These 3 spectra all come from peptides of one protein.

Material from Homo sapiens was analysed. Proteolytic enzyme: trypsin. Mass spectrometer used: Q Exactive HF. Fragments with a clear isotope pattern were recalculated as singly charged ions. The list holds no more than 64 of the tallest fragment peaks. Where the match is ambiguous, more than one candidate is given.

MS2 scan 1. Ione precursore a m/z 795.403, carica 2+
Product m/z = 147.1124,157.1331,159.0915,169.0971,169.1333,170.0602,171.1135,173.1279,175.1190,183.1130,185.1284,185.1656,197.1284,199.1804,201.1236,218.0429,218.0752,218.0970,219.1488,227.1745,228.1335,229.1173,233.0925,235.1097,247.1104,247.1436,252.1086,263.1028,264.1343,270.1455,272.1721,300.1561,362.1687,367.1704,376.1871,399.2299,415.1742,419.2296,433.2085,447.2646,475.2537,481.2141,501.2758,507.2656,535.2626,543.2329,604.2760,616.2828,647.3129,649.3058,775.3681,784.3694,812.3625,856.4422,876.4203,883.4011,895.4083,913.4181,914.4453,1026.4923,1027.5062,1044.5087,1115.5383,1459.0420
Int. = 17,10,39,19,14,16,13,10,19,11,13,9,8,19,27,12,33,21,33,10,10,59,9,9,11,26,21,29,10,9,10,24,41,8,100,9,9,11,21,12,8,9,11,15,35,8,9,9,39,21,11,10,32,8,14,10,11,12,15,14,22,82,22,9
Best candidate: LDFVAPATGAHNYTL
Match confidence: firm
Annotation:
| m/z | ion |
|---|---|
| 201.12 | a2 |
| 229.12 | b2 |
| 270.15 | PAT internal |
| 362.17 | DFV internal |
| 367.17 | TGAH internal |
| 376.19 | b3 |
| 415.17 | HNY internal |
| 433.21 | DFVA internal |
| 475.25 | b4 |
| 535.26 | PATGAH internal |
| 647.31 | y5 |
| 775.37 | y7 |
| 876.42 | y8 |
| 1026.49 | y10-H2O |
| 1044.51 | y10 |
| 1115.54 | y11 |

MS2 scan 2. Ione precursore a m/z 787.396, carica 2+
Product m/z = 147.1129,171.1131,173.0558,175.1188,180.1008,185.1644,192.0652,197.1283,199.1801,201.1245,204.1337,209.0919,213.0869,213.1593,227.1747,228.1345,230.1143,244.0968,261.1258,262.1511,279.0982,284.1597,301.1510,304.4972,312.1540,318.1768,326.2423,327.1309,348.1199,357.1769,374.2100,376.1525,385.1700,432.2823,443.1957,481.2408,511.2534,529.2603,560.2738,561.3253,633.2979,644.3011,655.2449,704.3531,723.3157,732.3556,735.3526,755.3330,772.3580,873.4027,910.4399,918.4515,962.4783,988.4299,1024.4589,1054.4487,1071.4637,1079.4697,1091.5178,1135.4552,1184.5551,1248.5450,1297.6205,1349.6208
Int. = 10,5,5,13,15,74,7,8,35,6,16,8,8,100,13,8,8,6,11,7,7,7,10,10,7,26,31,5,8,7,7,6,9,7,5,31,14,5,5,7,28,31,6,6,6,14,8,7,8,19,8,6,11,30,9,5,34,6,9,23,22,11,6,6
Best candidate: LVIIM(ox)DTQYYNGK
Match confidence: firm
Annotation:
| m/z | ion |
|---|---|
| 147.11 | y1 |
| 185.16 | a2 |
| 199.18 | II-CO internal |
| 204.13 | y2 |
| 213.16 | b2 |
| 227.17 | II internal |
| 230.11 | TQ internal |
| 261.13 | IM(ox) internal |
| 301.15 | y3-NH3 |
| 318.18 | y3 |
| 326.24 | b3 |
| 327.13 | YY internal |
| 374.21 | IIM(ox) internal |
| 376.15 | IM(ox)D internal |
| 481.24 | y4 |
| 644.30 | y5 |
| 755.33 | y6-NH3 |
| 772.36 | y6 |
| 873.40 | y7 |
| 988.43 | y8 |
| 1071.46 | y9-CH4SO |
| 1135.46 | y9 |
| 1184.56 | y10-CH4SO |
| 1248.55 | y10 |

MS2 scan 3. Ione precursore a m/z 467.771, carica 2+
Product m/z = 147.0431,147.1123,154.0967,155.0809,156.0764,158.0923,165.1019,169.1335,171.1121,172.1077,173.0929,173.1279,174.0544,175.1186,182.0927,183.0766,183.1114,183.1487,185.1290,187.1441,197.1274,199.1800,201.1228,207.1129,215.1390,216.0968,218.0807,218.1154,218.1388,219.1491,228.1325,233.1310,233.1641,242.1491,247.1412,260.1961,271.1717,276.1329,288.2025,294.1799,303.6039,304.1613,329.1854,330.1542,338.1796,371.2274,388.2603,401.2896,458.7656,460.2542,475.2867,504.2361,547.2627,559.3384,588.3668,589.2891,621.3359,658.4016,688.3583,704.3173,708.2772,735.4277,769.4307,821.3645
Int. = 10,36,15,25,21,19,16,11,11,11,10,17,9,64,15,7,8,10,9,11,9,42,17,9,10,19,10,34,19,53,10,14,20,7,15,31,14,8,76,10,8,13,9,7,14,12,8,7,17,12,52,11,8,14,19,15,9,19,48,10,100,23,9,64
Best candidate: QAFISQLK
Match confidence: firm
Annotation:
| m/z | ion |
|---|---|
| 147.11 | y1 |
| 172.11 | a2 |
| 182.09 | b2-H2O |
| 183.08 | b2-NH3 |
| 260.20 | y2 |
| 371.23 | y3-NH3 |
| 458.77 | precursor-H2O^2 |
| 460.25 | b4 |
| 475.29 | y4 |
| 588.37 | y5 |

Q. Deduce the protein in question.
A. U5 small nuclear ribonucleoprotein 200 kDa helicase (SNRNP200, O75643).